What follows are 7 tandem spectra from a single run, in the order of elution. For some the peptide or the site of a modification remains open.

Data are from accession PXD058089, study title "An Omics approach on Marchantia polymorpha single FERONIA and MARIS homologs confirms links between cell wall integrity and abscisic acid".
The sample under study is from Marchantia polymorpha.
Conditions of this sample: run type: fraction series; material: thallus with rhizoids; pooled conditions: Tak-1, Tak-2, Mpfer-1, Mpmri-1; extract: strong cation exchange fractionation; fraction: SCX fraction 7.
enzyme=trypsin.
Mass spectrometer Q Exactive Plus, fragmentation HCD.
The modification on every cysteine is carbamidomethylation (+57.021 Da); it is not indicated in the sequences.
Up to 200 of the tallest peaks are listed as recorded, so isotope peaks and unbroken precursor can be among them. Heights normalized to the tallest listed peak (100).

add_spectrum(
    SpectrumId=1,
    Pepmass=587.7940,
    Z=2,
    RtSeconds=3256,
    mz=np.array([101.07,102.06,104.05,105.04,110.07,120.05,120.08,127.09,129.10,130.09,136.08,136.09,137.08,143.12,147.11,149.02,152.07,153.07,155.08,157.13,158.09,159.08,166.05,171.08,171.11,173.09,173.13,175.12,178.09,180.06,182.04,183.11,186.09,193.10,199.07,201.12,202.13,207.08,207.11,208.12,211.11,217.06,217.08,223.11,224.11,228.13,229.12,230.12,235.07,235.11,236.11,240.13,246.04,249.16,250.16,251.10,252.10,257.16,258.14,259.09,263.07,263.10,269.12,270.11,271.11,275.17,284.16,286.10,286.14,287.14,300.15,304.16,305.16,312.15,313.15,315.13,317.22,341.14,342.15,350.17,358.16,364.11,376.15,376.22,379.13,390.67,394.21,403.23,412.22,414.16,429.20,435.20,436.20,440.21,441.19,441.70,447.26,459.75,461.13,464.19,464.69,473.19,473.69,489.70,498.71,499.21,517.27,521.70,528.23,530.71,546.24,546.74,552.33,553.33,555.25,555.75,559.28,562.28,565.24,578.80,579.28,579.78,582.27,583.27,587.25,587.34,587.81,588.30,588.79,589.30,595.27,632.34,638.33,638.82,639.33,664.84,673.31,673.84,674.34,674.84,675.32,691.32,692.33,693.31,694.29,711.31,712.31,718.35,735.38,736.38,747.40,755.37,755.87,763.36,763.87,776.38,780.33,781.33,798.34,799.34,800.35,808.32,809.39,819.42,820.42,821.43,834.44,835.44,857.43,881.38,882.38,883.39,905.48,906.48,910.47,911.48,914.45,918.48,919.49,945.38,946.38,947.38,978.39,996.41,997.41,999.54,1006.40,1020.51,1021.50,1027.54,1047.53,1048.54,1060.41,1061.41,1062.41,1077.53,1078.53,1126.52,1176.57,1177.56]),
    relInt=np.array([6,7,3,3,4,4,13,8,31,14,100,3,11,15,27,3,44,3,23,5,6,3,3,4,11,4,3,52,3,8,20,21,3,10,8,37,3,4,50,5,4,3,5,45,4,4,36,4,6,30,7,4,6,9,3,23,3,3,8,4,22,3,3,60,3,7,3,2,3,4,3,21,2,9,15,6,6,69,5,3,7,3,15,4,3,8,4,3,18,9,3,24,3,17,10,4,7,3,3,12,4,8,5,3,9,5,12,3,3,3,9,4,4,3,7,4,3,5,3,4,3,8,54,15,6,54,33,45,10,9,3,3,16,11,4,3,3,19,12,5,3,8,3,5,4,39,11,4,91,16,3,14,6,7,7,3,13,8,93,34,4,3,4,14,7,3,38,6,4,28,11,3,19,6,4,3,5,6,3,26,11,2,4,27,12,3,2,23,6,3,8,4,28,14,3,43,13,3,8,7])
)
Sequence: PGDAVFANVER
Confidence: almost certain
Modifications: none
Chemical formula: C51H79N15O17
Precursor mass error: -3.7 ppm
Backbone bonds with an ion: 9 of 10
Ion assignments:
ion	m/z
immonium E	102.06
immonium F	120.08
a2	127.09
b2	155.08
y1-NH3	158.09
y1	175.12
b3	270.11
b3 iso1	271.11
internal DAV	286.14
y2-NH3	287.14
y2	304.16
y2 iso1	305.16
a4	313.15
b4	341.14
b4 iso1	342.15
y3	403.23
a5	412.22
b5	440.21
y4	517.27
p-NH3 2+	579.28
y6-NH3	718.35
y6	735.38
y6 iso1	736.38
y7	834.44
y7 iso1	835.44
y8	905.48
y8 iso1	906.48
y9	1020.51
y10	1077.53
y10 iso1	1078.53

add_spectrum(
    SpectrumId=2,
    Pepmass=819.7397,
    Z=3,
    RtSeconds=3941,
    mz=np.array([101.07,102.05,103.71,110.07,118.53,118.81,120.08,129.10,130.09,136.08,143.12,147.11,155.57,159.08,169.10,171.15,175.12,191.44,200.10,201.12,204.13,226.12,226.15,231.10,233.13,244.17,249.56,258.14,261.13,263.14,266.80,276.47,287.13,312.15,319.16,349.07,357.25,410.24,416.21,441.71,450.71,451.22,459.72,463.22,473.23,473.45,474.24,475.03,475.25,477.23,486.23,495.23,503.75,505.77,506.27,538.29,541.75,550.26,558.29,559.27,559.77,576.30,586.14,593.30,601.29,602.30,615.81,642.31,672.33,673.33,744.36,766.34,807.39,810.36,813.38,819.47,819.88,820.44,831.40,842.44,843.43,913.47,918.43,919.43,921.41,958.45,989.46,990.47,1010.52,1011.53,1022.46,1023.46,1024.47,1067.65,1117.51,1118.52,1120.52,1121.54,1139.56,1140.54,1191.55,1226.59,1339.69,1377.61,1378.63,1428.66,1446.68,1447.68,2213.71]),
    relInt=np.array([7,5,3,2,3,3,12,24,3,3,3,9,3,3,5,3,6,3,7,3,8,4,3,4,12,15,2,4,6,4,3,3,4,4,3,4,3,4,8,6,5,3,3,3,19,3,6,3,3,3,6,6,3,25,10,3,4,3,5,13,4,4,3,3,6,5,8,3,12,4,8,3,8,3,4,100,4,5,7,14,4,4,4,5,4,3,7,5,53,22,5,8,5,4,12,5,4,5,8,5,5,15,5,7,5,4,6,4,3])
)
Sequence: AGFKDGPASSAQLSEPAGLAQGPN[Deamidated]GK selected as M+1
Confidence: highly likely
Modifications: deamidation on N24
Chemical formula: C105H166N30O38
Backbone bonds with an ion: 17 of 25
Ion assignments:
ion	m/z
a2	101.07
immonium E	102.05
immonium F	120.08
y1-H2O	129.10
y1-NH3	130.09
y1	147.11
internal AS	159.08
internal PA	169.10
internal AQ	200.10
internal LS	201.12
y2	204.13
internal GPA	226.12
internal SAQ	287.13
y3	319.16
internal PAGLA	410.24
y4	416.21
b10-H2O 2+	450.71
b10-H2O 2+ iso1	451.22
b10 2+	459.72
y5	473.23
y5 iso1	474.24
b11-H2O 2+	486.23
b11 2+	495.23
y11 2+	505.77
y11 2+ iso1	506.27
internal PAGLAQ	538.29
b12-H2O 2+	550.26
b12 2+	559.27
b12 2+ iso1	559.77
y6	601.29
b13 2+	615.81
y7	672.33
y7 iso1	673.33
b8	744.36
b9-H2O	813.38
b9	831.40
y9	842.44
y9 iso1	843.43
y10	913.47
b10	918.43
b10 iso1	919.43
b11	989.46
b11 iso1	990.47
y11	1010.52
y11 iso1	1011.53
b12	1117.51
b12 iso1	1118.52
y12-H2O	1121.54
y12	1139.56
y13	1226.59
y14	1339.69
b15-H2O	1428.66
b15	1446.68
b15 iso1	1447.68

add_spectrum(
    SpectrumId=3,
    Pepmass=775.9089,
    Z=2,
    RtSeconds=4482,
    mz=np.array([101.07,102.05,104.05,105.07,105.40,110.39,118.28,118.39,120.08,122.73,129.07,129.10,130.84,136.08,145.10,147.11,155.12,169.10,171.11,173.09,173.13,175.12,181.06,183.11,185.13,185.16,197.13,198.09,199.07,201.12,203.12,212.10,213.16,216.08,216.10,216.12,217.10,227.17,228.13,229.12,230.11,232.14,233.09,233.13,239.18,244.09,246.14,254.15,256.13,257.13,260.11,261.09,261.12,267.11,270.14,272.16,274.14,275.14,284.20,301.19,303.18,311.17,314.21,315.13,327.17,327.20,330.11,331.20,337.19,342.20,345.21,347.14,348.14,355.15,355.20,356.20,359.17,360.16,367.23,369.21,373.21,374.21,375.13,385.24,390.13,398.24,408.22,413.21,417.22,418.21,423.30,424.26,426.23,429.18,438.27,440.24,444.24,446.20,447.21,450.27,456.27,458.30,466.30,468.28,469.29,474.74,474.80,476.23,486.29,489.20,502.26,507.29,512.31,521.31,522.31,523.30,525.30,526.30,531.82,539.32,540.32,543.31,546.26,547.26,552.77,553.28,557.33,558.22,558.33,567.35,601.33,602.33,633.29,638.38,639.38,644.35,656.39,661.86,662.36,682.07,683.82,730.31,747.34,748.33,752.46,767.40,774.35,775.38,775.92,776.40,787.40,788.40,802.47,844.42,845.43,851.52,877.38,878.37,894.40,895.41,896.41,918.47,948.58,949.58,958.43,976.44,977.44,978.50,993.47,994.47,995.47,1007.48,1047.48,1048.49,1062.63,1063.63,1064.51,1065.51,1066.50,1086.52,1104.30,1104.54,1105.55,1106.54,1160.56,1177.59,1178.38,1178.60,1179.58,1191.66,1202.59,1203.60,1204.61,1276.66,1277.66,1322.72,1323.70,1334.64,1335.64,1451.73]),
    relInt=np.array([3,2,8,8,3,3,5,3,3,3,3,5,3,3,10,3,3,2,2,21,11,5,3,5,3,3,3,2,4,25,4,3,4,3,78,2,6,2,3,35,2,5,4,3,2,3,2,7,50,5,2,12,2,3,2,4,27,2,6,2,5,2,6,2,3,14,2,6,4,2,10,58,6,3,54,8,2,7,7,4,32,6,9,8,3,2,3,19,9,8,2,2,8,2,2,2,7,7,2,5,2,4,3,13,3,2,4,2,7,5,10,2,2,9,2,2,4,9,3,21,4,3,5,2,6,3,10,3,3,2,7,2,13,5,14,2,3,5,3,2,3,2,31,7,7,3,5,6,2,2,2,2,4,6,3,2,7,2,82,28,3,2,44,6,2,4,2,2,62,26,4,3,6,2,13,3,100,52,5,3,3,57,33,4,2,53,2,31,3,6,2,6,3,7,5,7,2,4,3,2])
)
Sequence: TATVIAVFNSENAGR selected as M+1
Confidence: highly likely
Modifications: none
Chemical formula: C66H108N20O23
Backbone bonds with an ion: 13 of 14
Ion assignments:
ion	m/z
internal AG-CO	101.07
immonium E	102.05
immonium F	120.08
internal AG	129.07
a2	145.10
internal AV	171.11
b2	173.09
internal TV-CO	173.13
y1	175.12
internal TV-H2O	183.11
internal IA	185.13
internal VI-CO	185.16
internal TV	201.12
internal VI	213.16
internal EN-CO	216.10
internal EN-CO iso1	217.10
y2	232.14
internal EN	244.09
a3	246.14
internal ATV-H2O	254.15
b3-H2O	256.13
b3-H2O iso1	257.13
internal ATV	272.16
b3	274.14
b3 iso1	275.14
internal VIA	284.20
y3	303.18
internal TVI	314.21
a4	345.21
b4-H2O	355.20
b4-H2O iso1	356.20
b4	373.21
b4 iso1	374.21
internal ATVI	385.24
y4	417.22
a5	458.30
b5-H2O	468.28
b5-H2O iso1	469.29
b5	486.29
b6-H2O	539.32
b6-H2O iso1	540.32
y5	546.26
y5 iso1	547.26
b6	557.33
b6 iso1	558.33
y6	633.29
b7-H2O	638.38
b7-H2O iso1	639.38
b7	656.39
y7-NH3	730.31
y7	747.34
y7 iso1	748.33
y8-NH3	877.38
y8	894.40
y8 iso1	895.41
y8 iso2	896.41
y9-NH3	976.44
y9-NH3 iso1	977.44
y9	993.47
y9 iso1	994.47
y9 iso2	995.47
y10-NH3	1047.48
y10	1064.51
y10 iso1	1065.51
y10 iso2	1066.50
y11-NH3	1160.56
y11	1177.59
y11 iso1	1178.60
y12	1276.66
y12 iso1	1277.66

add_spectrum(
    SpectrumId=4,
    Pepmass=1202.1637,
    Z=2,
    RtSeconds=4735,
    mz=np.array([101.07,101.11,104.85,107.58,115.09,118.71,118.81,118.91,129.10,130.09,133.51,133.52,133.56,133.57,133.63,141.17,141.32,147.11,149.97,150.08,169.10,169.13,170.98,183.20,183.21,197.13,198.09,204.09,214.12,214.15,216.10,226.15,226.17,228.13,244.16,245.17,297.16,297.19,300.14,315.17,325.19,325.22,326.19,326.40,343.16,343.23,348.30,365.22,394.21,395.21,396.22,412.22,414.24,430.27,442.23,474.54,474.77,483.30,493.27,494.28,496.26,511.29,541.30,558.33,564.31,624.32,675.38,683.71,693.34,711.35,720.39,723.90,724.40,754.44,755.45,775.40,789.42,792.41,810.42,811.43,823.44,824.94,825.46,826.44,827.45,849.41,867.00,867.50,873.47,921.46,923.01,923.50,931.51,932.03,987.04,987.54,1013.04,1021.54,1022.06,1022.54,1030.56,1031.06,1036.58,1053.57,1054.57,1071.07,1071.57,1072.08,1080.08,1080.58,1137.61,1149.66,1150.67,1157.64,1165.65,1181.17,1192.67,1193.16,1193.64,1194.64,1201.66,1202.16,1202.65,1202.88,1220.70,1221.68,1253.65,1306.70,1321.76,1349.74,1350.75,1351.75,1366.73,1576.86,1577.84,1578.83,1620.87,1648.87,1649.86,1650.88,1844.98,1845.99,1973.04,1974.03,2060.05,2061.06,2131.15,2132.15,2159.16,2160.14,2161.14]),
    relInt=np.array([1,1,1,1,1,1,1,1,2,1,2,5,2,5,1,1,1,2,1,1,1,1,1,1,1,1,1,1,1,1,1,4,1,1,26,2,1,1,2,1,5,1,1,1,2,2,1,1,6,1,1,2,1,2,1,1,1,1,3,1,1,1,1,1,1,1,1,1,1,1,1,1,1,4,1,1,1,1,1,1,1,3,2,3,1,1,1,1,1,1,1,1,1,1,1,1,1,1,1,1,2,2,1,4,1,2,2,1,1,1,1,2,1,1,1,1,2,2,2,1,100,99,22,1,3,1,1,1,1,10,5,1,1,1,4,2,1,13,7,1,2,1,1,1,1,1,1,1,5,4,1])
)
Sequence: VNEVVERPLLAEPMAPVQSVPK selected as M+1
Confidence: almost certain
Modifications: none
Chemical formula: C107H180N28O32S
Backbone bonds with an ion: 20 of 21
Ion assignments:
ion	m/z
immonium Q	101.07
immonium K	101.11
y1-H2O	129.10
y1-NH3	130.09
y1	147.11
internal AP	169.10
internal PV-CO	169.13
internal PV	197.13
internal QS-H2O	198.09
b2	214.12
internal QS	216.10
y2-H2O	226.15
internal VQ	228.13
y2	244.16
y2 iso1	245.17
internal PMA	300.14
a3	315.17
internal PVQ	325.19
y3-H2O	325.22
internal PVQ iso1	326.19
b3	343.16
y3	343.23
internal APVQ	396.22
internal PVQS	412.22
y4	430.27
b4	442.23
internal PMAPV	496.26
b5	541.30
y5	558.33
internal PMAPVQ	624.32
b12 2+	675.38
b13 2+	723.90
b13 2+ iso1	724.40
y7	754.44
y7 iso1	755.45
b14 2+	789.42
b15 2+	824.94
b7	826.44
b7 iso1	827.45
y16 2+	867.00
y16 2+ iso1	867.50
b16 2+	873.47
b17 2+	923.01
b8	923.50
y17 2+	931.51
b18 2+	987.04
b18 2+ iso1	987.54
b19-H2O 2+	1021.54
y19-NH3 2+	1022.06
b19 2+	1030.56
b19 2+ iso1	1031.06
b9	1036.58
y10	1053.57
y10 iso1	1054.57
b20-H2O 2+	1071.07
b20-H2O 2+ iso1	1071.57
b20-H2O 2+ iso2	1072.08
b20 2+	1080.08
b10	1149.66
p-H2O 2+	1192.67
p-NH3 2+	1193.16
p 2+	1201.66
p 2+ iso1	1202.16
b11	1220.70
y12	1253.65
b12	1349.74
b12 iso1	1350.75
b12 iso2	1351.75
y13	1366.73
y15	1576.86
b14	1577.84
b14 iso1	1578.83
a15	1620.87
b15	1648.87
b15 iso1	1649.86
b15 iso2	1650.88
b17	1844.98
b17 iso1	1845.99
b18	1973.04
b18 iso1	1974.03
b19	2060.05
b19 iso1	2061.06
a20	2131.15
a20 iso1	2132.15
b20	2159.16

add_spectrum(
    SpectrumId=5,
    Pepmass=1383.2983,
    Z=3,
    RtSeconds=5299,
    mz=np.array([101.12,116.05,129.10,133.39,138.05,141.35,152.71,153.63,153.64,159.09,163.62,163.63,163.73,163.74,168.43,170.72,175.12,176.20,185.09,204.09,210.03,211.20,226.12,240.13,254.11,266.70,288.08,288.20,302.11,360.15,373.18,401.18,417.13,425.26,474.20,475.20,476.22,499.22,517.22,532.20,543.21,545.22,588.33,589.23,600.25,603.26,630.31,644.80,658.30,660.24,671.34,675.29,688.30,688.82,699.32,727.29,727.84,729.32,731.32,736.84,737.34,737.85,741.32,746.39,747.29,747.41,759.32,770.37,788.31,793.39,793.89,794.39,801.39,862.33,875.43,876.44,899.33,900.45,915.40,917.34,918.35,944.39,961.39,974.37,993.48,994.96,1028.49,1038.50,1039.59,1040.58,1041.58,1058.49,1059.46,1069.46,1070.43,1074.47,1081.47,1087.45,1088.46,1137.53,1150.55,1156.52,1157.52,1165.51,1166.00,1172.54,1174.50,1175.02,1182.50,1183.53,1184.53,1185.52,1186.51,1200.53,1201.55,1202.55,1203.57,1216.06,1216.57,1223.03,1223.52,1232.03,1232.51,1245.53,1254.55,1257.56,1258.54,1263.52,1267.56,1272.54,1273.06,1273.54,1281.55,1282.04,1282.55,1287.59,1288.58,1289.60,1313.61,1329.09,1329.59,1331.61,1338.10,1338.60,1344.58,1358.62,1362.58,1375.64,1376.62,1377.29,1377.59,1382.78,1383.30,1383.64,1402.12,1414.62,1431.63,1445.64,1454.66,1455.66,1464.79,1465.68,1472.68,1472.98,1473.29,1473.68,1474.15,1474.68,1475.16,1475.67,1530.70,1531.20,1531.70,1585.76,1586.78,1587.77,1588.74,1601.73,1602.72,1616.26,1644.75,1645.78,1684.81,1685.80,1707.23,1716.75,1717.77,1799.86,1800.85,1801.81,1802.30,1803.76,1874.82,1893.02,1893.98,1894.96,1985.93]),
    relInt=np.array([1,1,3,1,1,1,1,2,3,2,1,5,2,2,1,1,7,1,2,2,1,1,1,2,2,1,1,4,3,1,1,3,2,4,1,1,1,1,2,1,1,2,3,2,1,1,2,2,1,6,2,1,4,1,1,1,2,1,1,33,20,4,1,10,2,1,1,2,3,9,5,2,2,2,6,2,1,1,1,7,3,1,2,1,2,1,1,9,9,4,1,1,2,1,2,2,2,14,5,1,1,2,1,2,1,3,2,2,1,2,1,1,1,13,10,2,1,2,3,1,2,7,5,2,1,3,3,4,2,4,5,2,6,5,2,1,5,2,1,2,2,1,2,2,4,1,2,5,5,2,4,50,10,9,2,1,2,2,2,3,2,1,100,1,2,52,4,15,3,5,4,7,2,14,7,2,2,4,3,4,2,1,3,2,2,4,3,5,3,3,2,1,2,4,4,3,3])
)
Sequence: GDDEKDQEGILGSSGIDSAGTEWDVIPSSYYEGTYHIR selected as M+1
Confidence: almost certain
Modifications: none
Chemical formula: C179H264N46O68
Backbone bonds with an ion: 30 of 37
Ion assignments:
ion	m/z
immonium W	159.09
y1	175.12
internal PS	185.09
b3	288.08
y2	288.20
internal WD	302.11
internal WDV	401.18
b4	417.13
y3	425.26
a5	517.22
internal TEWD	532.20
internal SYYE	543.21
b5	545.22
y4	588.33
y10 2+	644.80
b6	660.24
y11 2+	688.30
internal PSSYYE	727.29
y12-H2O 2+	727.84
y12 2+	736.84
y12 2+ iso1	737.34
y12 2+ iso2	737.85
y6	746.39
b7	788.31
y13 2+	793.39
y13 2+ iso1	793.89
y13 2+ iso2	794.39
y7	875.43
y7 iso1	876.44
b8-H2O	899.33
b8	917.34
b8 iso1	918.35
b9	974.37
y16 2+	993.48
y8	1038.50
a10	1059.46
b10-H2O	1069.46
b10-NH3	1070.43
b22 2+	1081.47
b10	1087.45
b10 iso1	1088.46
b23-H2O 2+	1165.51
y20 2+	1172.54
b23 2+	1174.50
b11-H2O	1182.50
b11-NH3	1183.53
b11-NH3 iso1	1184.53
b11-NH3 iso2	1185.52
b11	1200.53
y21 2+	1216.06
y21 2+ iso1	1216.57
b24-H2O 2+	1223.03
b24-H2O 2+ iso1	1223.52
b24 2+	1232.03
b12	1257.56
b25-H2O 2+	1272.54
b25 2+	1281.55
y10	1288.58
b26-H2O 2+	1329.09
b26-H2O 2+ iso1	1329.59
b26 2+	1338.10
b26 2+ iso1	1338.60
b13	1344.58
y24 2+	1358.62
y11	1375.64
p-NH3 3+	1377.29
b27-H2O 2+	1377.59
y25 2+	1402.12
b14	1431.63
y26 2+	1445.64
y12-H2O	1454.66
y12-NH3	1455.66
y27-NH3 2+	1465.68
y12	1472.68
y12 iso1	1473.68
y27 2+	1474.15
y12 iso2	1474.68
y12 iso3	1475.67
y28 2+	1530.70
y28 2+ iso1	1531.20
y28 2+ iso2	1531.70
y13	1585.76
y13 iso1	1586.78
y13 iso2	1587.77
b16	1601.73
b16 iso1	1602.72
y14	1684.81
y14 iso1	1685.80
b17	1716.75
y15	1799.86
y15 iso1	1800.85
y33 2+	1801.81
y33 2+ iso1	1802.30
b18	1803.76
b19	1874.82
y16	1985.93

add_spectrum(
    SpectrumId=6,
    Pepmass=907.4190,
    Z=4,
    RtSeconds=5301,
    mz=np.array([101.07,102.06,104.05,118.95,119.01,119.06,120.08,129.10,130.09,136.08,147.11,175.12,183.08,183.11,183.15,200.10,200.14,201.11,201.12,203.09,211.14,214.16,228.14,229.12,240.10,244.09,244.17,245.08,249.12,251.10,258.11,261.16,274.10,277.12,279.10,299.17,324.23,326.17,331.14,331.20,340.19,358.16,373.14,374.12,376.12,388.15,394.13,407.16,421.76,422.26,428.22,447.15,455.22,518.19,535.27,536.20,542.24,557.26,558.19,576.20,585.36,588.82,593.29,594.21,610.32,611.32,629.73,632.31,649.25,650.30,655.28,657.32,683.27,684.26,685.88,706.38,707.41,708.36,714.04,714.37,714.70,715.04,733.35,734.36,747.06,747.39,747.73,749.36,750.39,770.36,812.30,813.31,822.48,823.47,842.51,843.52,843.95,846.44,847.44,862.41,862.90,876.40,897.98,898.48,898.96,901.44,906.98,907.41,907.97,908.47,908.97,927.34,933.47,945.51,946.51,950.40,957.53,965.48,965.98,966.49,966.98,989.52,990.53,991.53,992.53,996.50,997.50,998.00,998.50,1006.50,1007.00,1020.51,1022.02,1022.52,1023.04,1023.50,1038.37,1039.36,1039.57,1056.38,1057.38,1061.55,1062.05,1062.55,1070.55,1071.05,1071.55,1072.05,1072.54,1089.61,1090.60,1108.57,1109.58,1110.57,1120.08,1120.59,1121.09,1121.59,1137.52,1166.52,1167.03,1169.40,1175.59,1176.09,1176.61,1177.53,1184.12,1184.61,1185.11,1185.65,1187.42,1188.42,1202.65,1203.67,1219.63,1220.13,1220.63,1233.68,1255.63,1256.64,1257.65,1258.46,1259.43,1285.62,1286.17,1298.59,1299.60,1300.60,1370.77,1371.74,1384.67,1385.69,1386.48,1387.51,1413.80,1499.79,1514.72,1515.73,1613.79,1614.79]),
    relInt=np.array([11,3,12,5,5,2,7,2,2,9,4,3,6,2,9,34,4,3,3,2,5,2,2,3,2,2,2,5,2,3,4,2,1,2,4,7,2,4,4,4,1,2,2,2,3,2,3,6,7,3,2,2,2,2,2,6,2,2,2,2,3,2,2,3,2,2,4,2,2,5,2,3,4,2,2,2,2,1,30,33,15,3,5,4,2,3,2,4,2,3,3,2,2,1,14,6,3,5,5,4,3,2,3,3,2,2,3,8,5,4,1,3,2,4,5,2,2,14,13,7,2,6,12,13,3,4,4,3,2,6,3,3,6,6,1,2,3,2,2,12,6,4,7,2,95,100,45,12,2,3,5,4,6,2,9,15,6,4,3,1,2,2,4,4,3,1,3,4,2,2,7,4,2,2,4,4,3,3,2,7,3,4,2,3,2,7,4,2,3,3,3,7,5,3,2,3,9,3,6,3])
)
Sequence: YDQEFEDEMAQVPIDESVEHLYDTRPIVEK selected as M+2
Confidence: more likely than not
Could also be: YDQEFEDEMAQ[Deamidated]VPIDESVEHLYDTRPIVEK selected as M+1, less likely
The 1 Da shift has two readings: isotope or deamidation.
Ion assignments (top candidate):
ion	m/z
immonium Q	101.07
immonium E	102.06
immonium M	104.05
immonium F	120.08
y1-H2O	129.10
y1-NH3	130.09
immonium Y	136.08
y1	147.11
internal PI-CO	183.15
internal AQ	200.10
internal QV-CO	200.14
internal AQ iso1	201.11
internal ID-CO	201.12
internal MA	203.09
internal PI	211.14
internal QV	228.14
internal ID	229.12
internal QE-H2O	240.10
internal DQ	244.09
internal ED	245.08
internal EF-CO	249.12
a2	251.10
internal QE	258.11
internal EF	277.12
b2	279.10
internal AQV	299.17
internal PID	326.17
internal MAQ	331.14
internal IDE	358.16
internal DQE	373.14
internal EDE	374.12
internal DEM	376.12
b3	407.16
y7 2+	421.76
y7 2+ iso1	422.26
internal DEMA	447.15
internal PIDE	455.22
b4-H2O	518.19
b4	536.20
internal PIDES	542.24
y5	585.36
a5	655.28
b5	683.27
y11 2+	685.88
y18 3+	714.04
y18 3+ iso1	714.37
y18 3+ iso2	714.70
y18 3+ iso3	715.04
y19 3+	747.06
y19 3+ iso1	747.39
y19 3+ iso2	747.73
y12 2+	750.39
b6	812.30
b6 iso1	813.31
y7	842.51
y15-H2O 2+	898.96
b7	927.34
y8	957.53
y16 2+	965.48
y16 2+ iso1	965.98
y16 2+ iso2	966.49
y16 2+ iso3	966.98
y17 2+	1022.02
y17 2+ iso1	1022.52
b8-H2O	1038.37
b8-H2O iso1	1039.36
b8	1056.38
b8 iso1	1057.38
y18-H2O 2+	1061.55
y18-NH3 2+	1062.05
y18-NH3 2+ iso1	1062.55
y18 2+	1070.55
y18 2+ iso1	1071.05
y18 2+ iso2	1071.55
y18 2+ iso3	1072.05
y19 2+	1120.08
y9	1120.59
y9 iso1	1121.59
b9-H2O	1169.40
y20-NH3 2+	1175.59
y20-NH3 2+ iso1	1176.09
y20 2+	1184.12
y20 2+ iso1	1184.61
y20 2+ iso2	1185.11
b9	1187.42
b9 iso1	1188.42
y21 2+	1219.63
y21 2+ iso1	1220.13
y21 2+ iso2	1220.63
y10	1233.68
b10	1258.46
y12	1499.79

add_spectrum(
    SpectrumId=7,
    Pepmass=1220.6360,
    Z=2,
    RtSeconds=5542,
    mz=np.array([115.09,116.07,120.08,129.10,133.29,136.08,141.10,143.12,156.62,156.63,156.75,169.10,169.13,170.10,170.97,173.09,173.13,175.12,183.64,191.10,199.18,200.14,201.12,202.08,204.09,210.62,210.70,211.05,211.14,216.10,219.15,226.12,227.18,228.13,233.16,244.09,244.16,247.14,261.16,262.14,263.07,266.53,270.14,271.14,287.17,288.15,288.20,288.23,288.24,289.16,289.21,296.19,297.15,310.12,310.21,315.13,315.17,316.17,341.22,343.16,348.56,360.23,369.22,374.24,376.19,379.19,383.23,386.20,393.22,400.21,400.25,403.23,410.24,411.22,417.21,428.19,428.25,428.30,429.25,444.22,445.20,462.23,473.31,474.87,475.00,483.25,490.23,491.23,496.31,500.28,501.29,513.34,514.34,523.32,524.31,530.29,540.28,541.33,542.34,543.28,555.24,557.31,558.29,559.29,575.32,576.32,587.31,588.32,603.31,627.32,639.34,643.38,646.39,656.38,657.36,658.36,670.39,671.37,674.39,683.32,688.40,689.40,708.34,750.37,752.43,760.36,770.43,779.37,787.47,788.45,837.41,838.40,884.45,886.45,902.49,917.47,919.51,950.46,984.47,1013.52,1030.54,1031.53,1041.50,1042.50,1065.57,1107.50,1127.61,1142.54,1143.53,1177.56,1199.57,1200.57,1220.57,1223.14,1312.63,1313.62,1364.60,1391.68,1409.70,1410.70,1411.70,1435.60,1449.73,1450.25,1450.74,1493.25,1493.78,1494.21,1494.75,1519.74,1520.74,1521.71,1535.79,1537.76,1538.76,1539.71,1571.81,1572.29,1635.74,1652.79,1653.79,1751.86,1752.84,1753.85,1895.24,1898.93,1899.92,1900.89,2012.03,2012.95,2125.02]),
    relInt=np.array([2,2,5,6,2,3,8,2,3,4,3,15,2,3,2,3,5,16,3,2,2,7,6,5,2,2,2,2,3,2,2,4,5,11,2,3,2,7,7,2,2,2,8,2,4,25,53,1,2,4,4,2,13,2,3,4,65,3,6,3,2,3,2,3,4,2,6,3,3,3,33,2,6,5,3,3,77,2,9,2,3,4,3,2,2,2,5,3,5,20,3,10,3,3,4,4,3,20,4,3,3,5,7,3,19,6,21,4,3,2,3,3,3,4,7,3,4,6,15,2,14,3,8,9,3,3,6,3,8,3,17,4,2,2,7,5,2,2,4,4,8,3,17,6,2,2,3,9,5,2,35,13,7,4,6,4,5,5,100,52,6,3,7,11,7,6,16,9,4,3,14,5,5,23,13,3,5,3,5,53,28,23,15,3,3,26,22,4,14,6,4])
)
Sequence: ISNIIFVDQPIGTGFSYSPDIR selected as M+1
Confidence: almost certain
Modifications: none
Chemical formula: C112H171N27O34
Backbone bonds with an ion: 20 of 21
Ion assignments:
ion	m/z
immonium F	120.08
immonium Y	136.08
a2	173.13
y1	175.12
internal II-CO	199.18
internal NI-CO	200.14
b2	201.12
internal SN	202.08
internal PI	211.14
internal GTG	216.10
internal FV-CO	219.15
internal QP	226.12
internal II	227.18
internal NI	228.13
internal IF-CO	233.16
internal DQ	244.09
internal FV	247.14
internal IF	261.16
a3	287.17
y2	288.20
b3-H2O	297.15
b3	315.17
b3 iso1	316.17
internal NII	341.22
internal VDQ	343.16
internal IFV	360.23
internal IIF	374.24
y3-NH3	386.20
a4	400.25
y3	403.23
b4-H2O	410.24
b4-NH3	411.22
b4	428.25
b4 iso1	429.25
internal IIFV	473.31
y4-NH3	483.25
internal FVDQ	490.23
internal FVDQ iso1	491.23
y4	500.28
y4 iso1	501.29
b5-H2O	523.32
b5-NH3	524.31
b5	541.33
b5 iso1	542.34
y5	587.31
y5 iso1	588.32
b6-H2O	670.39
b6-NH3	671.37
b6	688.40
b6 iso1	689.40
y6	750.37
b7-NH3	770.43
b7	787.47
y7	837.41
y7 iso1	838.40
b8	902.49
y8	984.47
b9-NH3	1013.52
b9	1030.54
y9	1041.50
y9 iso1	1042.50
b10	1127.61
y10	1142.54
y10 iso1	1143.53
y11	1199.57
y11 iso1	1200.57
y12	1312.63
y12 iso1	1313.62
y13-H2O	1391.68
y13	1409.70
y13 iso1	1410.70
y13 iso2	1411.70
y14-H2O	1519.74
y14-NH3	1520.74
y14	1537.76
y14 iso1	1538.76
y15-NH3	1635.74
y15	1652.79
y15 iso1	1653.79
y16	1751.86
y17	1898.93
y18	2012.03